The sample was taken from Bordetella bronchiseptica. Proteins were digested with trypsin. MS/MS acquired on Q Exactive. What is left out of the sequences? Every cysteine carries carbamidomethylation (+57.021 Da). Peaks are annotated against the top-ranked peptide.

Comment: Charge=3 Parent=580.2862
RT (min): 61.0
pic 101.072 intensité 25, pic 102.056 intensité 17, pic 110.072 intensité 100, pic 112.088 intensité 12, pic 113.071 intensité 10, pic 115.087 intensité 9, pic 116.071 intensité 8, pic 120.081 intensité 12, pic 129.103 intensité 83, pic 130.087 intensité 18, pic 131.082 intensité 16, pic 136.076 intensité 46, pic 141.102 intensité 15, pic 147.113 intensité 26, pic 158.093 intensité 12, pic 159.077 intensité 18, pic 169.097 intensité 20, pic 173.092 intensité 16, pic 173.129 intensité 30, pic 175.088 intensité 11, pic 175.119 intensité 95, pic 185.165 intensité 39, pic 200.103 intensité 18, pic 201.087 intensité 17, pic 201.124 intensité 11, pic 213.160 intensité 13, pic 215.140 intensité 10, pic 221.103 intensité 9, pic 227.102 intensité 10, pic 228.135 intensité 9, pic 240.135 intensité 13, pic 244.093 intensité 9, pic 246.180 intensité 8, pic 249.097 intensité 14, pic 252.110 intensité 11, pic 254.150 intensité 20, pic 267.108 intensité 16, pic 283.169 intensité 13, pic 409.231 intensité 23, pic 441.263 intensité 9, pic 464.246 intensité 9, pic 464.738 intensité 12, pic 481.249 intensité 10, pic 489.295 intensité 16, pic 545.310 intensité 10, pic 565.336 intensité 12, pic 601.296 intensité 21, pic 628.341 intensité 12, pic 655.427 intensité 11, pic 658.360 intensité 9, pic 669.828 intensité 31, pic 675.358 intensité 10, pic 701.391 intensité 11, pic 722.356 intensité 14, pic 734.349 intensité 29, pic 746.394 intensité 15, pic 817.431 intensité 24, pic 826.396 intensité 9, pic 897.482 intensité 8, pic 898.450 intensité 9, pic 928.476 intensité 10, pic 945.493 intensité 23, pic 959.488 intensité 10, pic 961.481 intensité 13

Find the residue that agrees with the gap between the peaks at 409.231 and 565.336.
Observed 156.105, residue mass 156.101, matched to arginine (R).

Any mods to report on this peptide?
The answer is no.

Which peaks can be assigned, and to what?
175.119 (y1 +R), 409.231 (y3 +PH), 565.336 (y4 +R), 283.169 (y4 2+), 601.296 (y9 2+), 669.828 (y10 2+ +H), 734.349 (y11 2+ +E), 159.077 (b2 +AS), 158.093 (y1-NH3), 826.396 (y6-NH3), 254.150 (b3-H2O), 131.082 (a2), 102.056 (imm E), 110.072 (imm H), 112.088 (imm R-NH3), 136.076 (imm Y)

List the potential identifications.
ASIEHNMLYDRPHR
Est. probability: 99%
Also possible: nothing close
Probably co-isolated: IVQAAADKWR (2+), giving 213.160 (b2), 489.295 (y3), 675.358 (y5), 746.394 (y6), 817.431 (y7), 945.493 (y8)